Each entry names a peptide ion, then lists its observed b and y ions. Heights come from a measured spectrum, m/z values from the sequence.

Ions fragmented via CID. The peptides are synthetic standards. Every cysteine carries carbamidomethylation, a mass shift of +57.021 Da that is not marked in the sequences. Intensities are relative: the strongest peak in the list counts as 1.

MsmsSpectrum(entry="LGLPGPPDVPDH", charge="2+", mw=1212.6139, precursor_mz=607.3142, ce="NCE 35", masses=[465.72,930.43,388.68,522.26,776.36,368.16,467.22,438.27,833.38,846.47,1058.55,284.20,550.77,747.40,582.25,679.30], heights=[1.000,0.170,0.100,0.100,0.060,0.050,0.050,0.030,0.030,0.030,0.030,0.020,0.020,0.020,0.010,0.010], annotation=["y9++","y9","y7++","y10++","y7","y3","y4","b5","y8","b9","b11","b3","y11++","b8","y5","y6"])

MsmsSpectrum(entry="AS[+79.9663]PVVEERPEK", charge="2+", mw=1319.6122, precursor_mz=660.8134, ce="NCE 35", masses=[541.80,787.39,529.31,886.46,373.21,534.23,625.29,985.53,329.68,435.16,443.74,523.24,587.76,792.32,948.42,1174.51], heights=[1.000,0.140,0.120,0.070,0.050,0.030,0.030,0.030,0.020,0.020,0.020,0.020,0.020,0.020,0.020,0.020], annotation=["y9++","y6","y4","y7","y3","b5","y10++","y8","y5++","b4","y7++","b9++","b10++","b7","b8","b10"])

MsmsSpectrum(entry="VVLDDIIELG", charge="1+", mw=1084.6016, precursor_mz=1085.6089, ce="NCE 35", masses=[1010.58,897.49,768.45,655.37,542.28,887.47], heights=[1.000,0.560,0.120,0.100,0.020,0.010], annotation=["b9","b8","b7","b6","b5","y8"])

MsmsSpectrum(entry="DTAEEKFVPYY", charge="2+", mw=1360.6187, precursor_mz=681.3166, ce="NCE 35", masses=[920.44,442.20,590.78,1180.55,509.25,345.14,541.27,821.37,945.47,546.20,816.43,573.28,1017.49,1074.51,1145.55], heights=[1.000,0.740,0.060,0.050,0.040,0.030,0.030,0.030,0.030,0.020,0.020,0.010,0.010,0.010,0.010], annotation=["b8","y3","b10++","b10","b9++","y2","y4","b7","y7","b5","y6","y9++","b9","y8","y9"])

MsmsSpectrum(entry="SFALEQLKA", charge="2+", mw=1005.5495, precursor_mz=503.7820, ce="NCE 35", masses=[459.29,789.41,772.46,235.11,306.14,460.27,218.15,419.23,701.42,386.73,588.34,548.27,676.33,917.51,331.23], heights=[1.000,0.330,0.240,0.140,0.100,0.090,0.070,0.070,0.070,0.060,0.060,0.050,0.030,0.020,0.010], annotation=["y4","b7","y7","b2","b3","y8++","y2","b4","y6","y7++","y5","b5","b6","b8","y3"])

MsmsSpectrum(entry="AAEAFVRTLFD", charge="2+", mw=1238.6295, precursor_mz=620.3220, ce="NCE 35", masses=[959.53,553.80,281.11,589.30,750.41,651.35,745.40,897.48,480.27,490.23,584.80,549.28,846.45,495.24,968.52,343.16,272.12,394.20,423.73,1097.56,1106.60,484.76], heights=[1.000,0.970,0.430,0.310,0.270,0.260,0.180,0.180,0.140,0.130,0.110,0.100,0.100,0.090,0.090,0.060,0.040,0.030,0.020,0.020,0.020,0.010], annotation=["b9","b10++","y2","b6","y6","y5","b7","y7","b9++","b5","y10++","y9++","b8","y4","y8","b4","b3","y3","b8++","y9","b10","y8++"])

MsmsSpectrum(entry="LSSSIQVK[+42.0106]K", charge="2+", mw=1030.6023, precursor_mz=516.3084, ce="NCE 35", masses=[831.49,416.29,544.35,744.46,885.50,657.43,201.12,317.22,459.77,918.53,488.27,616.33,715.40,375.19,288.16,329.22,147.11,443.26], heights=[1.000,0.610,0.560,0.280,0.280,0.240,0.230,0.230,0.190,0.190,0.140,0.090,0.080,0.050,0.030,0.030,0.020,0.010], annotation=["y7","y3","y4","y6","b8","y5","b2","y2","y8++","y8","b5","b6","b7","b4","b3","y5++","y1","b8++"])

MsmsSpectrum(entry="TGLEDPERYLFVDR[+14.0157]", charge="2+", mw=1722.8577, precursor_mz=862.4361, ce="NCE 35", masses=[604.82,1535.74,662.34,726.86,491.78,826.45,710.86,1174.57,550.30,663.38,742.33,982.55,1321.64,783.40,898.43,1208.64,1420.71], heights=[1.000,0.200,0.090,0.080,0.070,0.040,0.030,0.030,0.020,0.020,0.020,0.020,0.020,0.010,0.010,0.010,0.010], annotation=["y9++","b13","y10++","y11++","y7++","y6","b12++","b10","y4","y5","b7","y7","b11","y12++","b8","y9","b12"])

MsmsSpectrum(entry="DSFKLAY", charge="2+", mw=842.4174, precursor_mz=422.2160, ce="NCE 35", masses=[641.37,662.35,182.08,203.07,494.30,331.68,253.12,591.31,321.19,364.70,350.13,366.20,478.23], heights=[1.000,0.940,0.770,0.360,0.340,0.240,0.120,0.100,0.060,0.060,0.050,0.050,0.040], annotation=["y5","b6","y1","b2","y4","b6++","y2","b5","y5++","y6++","b3","y3","b4"])

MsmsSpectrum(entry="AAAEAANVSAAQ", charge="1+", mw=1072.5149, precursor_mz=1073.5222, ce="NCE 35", masses=[927.45,856.42,785.38,485.24,589.29,931.45,698.35,860.41,414.20], heights=[1.000,0.550,0.070,0.060,0.040,0.040,0.030,0.020,0.010], annotation=["b11","b10","b9","b6","y6","y10","b8","y9","b5"])

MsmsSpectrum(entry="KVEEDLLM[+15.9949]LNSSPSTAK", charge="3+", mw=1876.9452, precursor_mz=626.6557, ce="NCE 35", masses=[487.75,677.35,644.83,974.49,590.31,827.45,791.39,544.29,601.28,503.28,526.26,714.37,904.47,688.34,452.74,866.43,1087.57,582.80,830.91,414.23,486.26,228.17,780.38,825.90,357.21,396.20,1051.51,319.20,406.23,639.34,696.86,736.87,761.38,218.15,357.69,875.43,1201.61], heights=[1.000,1.000,0.981,0.961,0.942,0.865,0.789,0.750,0.711,0.596,0.442,0.346,0.346,0.289,0.192,0.173,0.154,0.135,0.135,0.096,0.096,0.077,0.077,0.077,0.058,0.058,0.058,0.038,0.038,0.038,0.038,0.038,0.038,0.019,0.019,0.019,0.019], annotation=["b8++","y7","b11++","b8","y6","b7","y8","b9++","b5","y5","y10++","b6","y9","b12++","y9++","b16++","b9","y11++","b15++","b7++","b4","b2","b14++","y15++","b3","y8++","y10","y3","y4","y12++","y13++","b13++","y14++","y2","b6++","y16++","b10"])

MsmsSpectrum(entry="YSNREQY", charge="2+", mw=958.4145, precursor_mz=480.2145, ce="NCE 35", masses=[778.35,389.68,709.33,182.08,251.10,650.29,796.36,521.25,310.14,595.28,398.68,439.18,325.65,365.15], heights=[1.000,0.681,0.569,0.444,0.292,0.264,0.236,0.181,0.083,0.083,0.069,0.056,0.028,0.028], annotation=["b6","b6++","y5","y1","b2","b5","y6","b4","y2","y4","y6++","y3","b5++","b3"])

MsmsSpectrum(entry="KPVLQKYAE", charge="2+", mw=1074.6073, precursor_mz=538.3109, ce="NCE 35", masses=[474.26,947.52,464.78,751.40,694.46,850.47,566.37,510.26,438.31,857.52,219.10,638.31,226.15,325.22,429.27,382.16,928.56,425.74,376.20,283.69], heights=[1.000,1.000,0.750,0.620,0.430,0.400,0.370,0.350,0.310,0.270,0.240,0.230,0.190,0.180,0.170,0.120,0.100,0.030,0.020,0.010], annotation=["y8++","y8","b8++","y6","b6","y7","b5","y4","b4","b7","y2","y5","b2","b3","b7++","y3","b8","y7++","y6++","b5++"])

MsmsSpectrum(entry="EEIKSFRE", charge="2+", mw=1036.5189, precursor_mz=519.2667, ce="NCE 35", masses=[538.26,390.22,445.74,666.36,259.09,454.75,779.44,451.23,333.68], heights=[1.000,0.867,0.467,0.467,0.267,0.267,0.267,0.200,0.133], annotation=["y4","y6++","b7++","y5","b2","y7++","y6","y3","y5++"])